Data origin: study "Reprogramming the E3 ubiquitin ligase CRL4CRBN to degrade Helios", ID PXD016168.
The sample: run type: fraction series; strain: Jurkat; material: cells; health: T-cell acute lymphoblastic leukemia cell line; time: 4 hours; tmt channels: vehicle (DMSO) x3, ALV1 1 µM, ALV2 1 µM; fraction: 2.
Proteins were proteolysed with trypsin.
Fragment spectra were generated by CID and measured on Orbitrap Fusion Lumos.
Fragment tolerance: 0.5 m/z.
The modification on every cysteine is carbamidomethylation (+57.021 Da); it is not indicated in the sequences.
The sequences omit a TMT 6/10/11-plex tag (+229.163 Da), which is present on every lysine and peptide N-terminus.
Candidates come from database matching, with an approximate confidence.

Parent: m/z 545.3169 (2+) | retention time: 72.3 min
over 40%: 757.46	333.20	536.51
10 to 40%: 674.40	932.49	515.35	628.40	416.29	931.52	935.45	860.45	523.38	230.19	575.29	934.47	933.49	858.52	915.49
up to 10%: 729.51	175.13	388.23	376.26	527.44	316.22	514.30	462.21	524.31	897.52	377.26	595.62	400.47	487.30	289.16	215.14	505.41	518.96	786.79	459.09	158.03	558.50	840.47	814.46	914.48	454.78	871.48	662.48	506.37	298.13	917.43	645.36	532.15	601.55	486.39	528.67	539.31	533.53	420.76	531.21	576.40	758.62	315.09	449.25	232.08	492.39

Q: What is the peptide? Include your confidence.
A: WVLETGR
Chance of being right: 0.99

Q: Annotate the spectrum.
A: 175.13 is y_1, 333.20 is y_3, 462.21 is y_4, 575.29 is y_5, 674.40 is y_6, 416.29 is b_1, 515.35 is b_2, 628.40 is b_3, 757.46 is b_4, 858.52 is b_5, 915.49 is b_6, 158.03 is y_1-NH3, 215.14 is y_2-NH3, 316.22 is y_3-NH3, 840.47 is b_5-H2O, 897.52 is b_6-H2O, 388.23 is a_1, 487.30 is a_2, 536.51 is p-H2O^2, 576.40 is y_5 iso1, 758.62 is b_4 iso1

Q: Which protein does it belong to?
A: Nuclear pore membrane glycoprotein 210 (NUP210, Q8TEM1), residues 358 to 364.

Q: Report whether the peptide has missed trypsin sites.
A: Count: 0.

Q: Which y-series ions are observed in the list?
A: y1, y3, y4, y5 and y6.